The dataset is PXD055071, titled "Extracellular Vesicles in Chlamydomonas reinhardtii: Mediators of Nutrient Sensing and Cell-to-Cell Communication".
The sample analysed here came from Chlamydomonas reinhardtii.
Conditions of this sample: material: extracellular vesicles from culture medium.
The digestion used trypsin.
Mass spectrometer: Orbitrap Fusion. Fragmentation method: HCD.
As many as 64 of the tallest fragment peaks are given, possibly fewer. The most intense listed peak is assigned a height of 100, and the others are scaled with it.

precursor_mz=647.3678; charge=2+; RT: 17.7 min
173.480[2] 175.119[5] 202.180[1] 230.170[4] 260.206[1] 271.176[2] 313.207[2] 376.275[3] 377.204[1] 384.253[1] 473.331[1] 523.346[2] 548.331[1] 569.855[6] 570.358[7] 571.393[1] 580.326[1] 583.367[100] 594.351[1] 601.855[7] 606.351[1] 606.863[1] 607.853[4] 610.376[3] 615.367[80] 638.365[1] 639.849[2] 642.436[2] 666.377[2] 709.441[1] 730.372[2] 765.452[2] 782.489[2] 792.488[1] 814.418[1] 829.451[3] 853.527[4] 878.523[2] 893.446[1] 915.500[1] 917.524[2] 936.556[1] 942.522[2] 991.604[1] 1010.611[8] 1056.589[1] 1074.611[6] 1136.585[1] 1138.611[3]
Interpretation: [+229.1629]-M[+15.9949]AGM[+15.9949]AAVLLR
How sure: 90%
Theoretical neutral mass: 1292.7148 Da
Bonds covered: 5 of 9
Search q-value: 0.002
Observed mass: 1292.721 Da
Order not shown by the fragments: A2-M4, A6-V7
Fragment annotation: 615.367 precursor-CH4SO 2+, 175.119 y1, 230.170 tag ion, 853.527 y9-CH4SO, 829.451 y8-NH3, 642.436 y6, 782.489 y8-CH4SO, 730.372 b6-CH4SO, 942.522 b8-CH4SO, 917.524 y9, 271.176 y2-NH3, 313.207 y6-NH3 2+, 893.446 b7, 377.204 b1, 571.393 y5, 638.365 precursor-H2O 2+